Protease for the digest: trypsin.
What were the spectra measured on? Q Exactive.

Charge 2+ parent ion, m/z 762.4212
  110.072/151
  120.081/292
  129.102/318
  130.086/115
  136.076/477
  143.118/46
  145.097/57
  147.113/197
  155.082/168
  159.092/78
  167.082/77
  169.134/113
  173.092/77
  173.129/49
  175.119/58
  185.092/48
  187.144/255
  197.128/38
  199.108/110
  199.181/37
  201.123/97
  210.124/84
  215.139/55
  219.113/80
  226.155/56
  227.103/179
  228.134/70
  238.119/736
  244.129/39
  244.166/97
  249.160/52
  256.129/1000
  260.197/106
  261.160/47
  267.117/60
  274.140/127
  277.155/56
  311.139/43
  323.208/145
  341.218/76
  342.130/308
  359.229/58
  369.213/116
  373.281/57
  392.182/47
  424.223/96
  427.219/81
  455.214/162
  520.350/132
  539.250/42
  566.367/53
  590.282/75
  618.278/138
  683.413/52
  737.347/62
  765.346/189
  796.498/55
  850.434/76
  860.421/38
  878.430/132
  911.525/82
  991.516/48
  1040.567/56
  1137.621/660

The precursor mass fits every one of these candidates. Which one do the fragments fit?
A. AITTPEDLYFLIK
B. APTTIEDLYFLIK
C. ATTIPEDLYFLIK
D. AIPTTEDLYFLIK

C, which is ATTIPEDLYFLIK. The b and y ions that match come to 9 for A, 8 for B, 11 for C and 8 for D.

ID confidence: 99%
Matched peaks:
- b3-H2O, 256.129
- y9, 1137.621
- Imm-Y, 136.076
- y1-H2O, 129.102
- int. PED, 342.130
- Imm-F, 120.081
- int. TI-CO, 187.144
- y1, 147.113
- int. PEDLYF, 765.346
- int. PE, 227.103
- b2-H2O, 155.082
- int. IPED, 455.214
- int. PEDLY, 618.278
- y4, 520.350
- b3, 274.140
- b4-H2O, 369.213
- y1-NH3, 130.086
- int. PE-CO, 199.108
- y2, 260.197
- int. LYF, 424.223
- y7, 911.525
- b2, 173.092
- a2, 145.097
- y3, 373.281
- y8, 1040.567
- int. LY, 277.155
- y6, 796.498
- int. TI, 215.139
- y5, 683.413
- int. LY-CO, 249.160
- int. FL, 261.160
- int. DLY, 392.182
- int. YF, 311.139
- int. DLYF, 539.250
- int. TI-H2O, 197.128